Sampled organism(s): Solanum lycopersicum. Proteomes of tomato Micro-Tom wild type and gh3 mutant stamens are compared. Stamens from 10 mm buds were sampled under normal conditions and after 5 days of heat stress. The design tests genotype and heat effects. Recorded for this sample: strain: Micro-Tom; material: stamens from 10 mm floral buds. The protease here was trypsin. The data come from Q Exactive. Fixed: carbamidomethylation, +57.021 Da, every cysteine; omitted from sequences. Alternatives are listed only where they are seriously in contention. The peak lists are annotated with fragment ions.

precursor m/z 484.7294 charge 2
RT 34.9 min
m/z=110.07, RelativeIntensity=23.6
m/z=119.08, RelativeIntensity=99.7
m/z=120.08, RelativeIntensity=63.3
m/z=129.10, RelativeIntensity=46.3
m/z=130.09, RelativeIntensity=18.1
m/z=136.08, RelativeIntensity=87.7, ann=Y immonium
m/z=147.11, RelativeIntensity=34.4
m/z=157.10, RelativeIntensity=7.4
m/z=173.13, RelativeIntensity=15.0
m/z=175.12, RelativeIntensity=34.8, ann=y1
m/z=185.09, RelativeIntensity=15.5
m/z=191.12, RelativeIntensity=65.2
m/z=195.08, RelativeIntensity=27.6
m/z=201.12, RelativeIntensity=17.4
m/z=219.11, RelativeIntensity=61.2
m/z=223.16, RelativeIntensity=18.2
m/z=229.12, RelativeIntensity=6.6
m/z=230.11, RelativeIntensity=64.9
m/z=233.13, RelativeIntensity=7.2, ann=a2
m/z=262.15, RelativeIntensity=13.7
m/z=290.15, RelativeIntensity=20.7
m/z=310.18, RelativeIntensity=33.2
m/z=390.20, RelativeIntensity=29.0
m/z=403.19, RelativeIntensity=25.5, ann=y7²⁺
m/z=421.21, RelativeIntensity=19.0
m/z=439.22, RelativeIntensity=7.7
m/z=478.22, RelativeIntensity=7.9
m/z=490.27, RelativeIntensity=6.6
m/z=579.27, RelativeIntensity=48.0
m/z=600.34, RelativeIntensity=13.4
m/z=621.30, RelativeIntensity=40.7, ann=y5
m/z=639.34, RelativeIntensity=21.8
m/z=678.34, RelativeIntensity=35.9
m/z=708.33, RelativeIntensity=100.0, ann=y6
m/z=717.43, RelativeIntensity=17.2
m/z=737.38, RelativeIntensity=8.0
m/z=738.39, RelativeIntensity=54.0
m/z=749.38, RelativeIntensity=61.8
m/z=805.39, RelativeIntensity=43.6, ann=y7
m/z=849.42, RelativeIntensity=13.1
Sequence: YPSSMVER (0.99)
Mods: none | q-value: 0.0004 | From protein: Beta-glucosidase (LOC101256510, A0A3Q7EAX7) | Organism: Solanum lycopersicum | Precursor neutral mass: 967.444 Da | Residues the ladder does not order: S4-E7